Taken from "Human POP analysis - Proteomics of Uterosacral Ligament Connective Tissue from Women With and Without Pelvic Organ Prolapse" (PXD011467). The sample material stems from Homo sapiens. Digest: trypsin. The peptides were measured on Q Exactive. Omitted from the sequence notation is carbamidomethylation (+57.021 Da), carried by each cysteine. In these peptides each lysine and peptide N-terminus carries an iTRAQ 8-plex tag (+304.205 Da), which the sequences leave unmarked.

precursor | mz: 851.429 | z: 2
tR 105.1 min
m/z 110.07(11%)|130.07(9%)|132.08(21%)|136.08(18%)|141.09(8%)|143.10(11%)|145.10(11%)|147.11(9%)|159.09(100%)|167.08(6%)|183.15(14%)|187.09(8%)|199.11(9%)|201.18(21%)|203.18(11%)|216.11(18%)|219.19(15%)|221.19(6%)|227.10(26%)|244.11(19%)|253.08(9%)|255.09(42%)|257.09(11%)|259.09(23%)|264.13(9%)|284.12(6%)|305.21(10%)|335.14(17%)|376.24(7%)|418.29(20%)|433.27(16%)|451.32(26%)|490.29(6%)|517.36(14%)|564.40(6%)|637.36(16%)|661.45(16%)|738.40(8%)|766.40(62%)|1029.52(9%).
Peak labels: 159.09 is imm(W), 433.27 is b1, 490.29 is b2, 637.36 is b3, 766.40 is b4, 1029.52 is b7-H2O
Candidate: QGFEPPSFVGWF
Confidence: 0.40
Precursor neutral mass: 1700.843 Da